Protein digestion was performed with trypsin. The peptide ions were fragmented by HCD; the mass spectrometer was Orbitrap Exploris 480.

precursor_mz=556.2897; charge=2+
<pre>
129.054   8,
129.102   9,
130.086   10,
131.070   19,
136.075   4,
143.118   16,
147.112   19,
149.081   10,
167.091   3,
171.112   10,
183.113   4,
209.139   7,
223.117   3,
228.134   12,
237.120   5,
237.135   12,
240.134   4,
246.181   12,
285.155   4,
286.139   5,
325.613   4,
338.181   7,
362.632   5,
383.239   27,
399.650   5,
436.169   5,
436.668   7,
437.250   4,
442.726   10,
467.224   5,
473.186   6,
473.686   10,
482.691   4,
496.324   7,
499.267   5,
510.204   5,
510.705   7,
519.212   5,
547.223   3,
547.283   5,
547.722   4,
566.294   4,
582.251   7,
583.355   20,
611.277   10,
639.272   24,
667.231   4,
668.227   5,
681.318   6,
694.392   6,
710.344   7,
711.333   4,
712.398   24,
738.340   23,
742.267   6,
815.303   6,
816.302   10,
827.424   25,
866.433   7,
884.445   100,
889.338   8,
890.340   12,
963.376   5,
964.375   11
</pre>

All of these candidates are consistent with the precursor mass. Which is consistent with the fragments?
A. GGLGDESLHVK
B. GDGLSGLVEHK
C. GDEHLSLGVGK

The peptide is GGLGDESLHVK (A).

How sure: 99%
Peak identities: y(1)-H2O at 129.102 | y(1)-NH3 at 130.086 | internal-GL-CO at 143.118 | y(1) at 147.112 | internal-GL at 171.112 | internal-HV-CO at 209.139 | b(3) at 228.134 | internal-HV at 237.135 | y(2) at 246.181 | b(4) at 285.155 | internal-LGD at 286.139 | internal-SLH at 338.181 | y(3) at 383.239 | internal-SLHV at 437.250 | y(8)²⁺ at 442.726 | internal-ESLH at 467.224 | y(4) at 496.324 | y(9)²⁺ at 499.267 | p-H2O²⁺ at 547.283 | y(5) at 583.355 | y(6)-H2O at 694.392 | b(8)-H2O at 711.333 | y(6) at 712.398 | y(7) at 827.424 | y(8)-H2O at 866.433 | y(8) at 884.445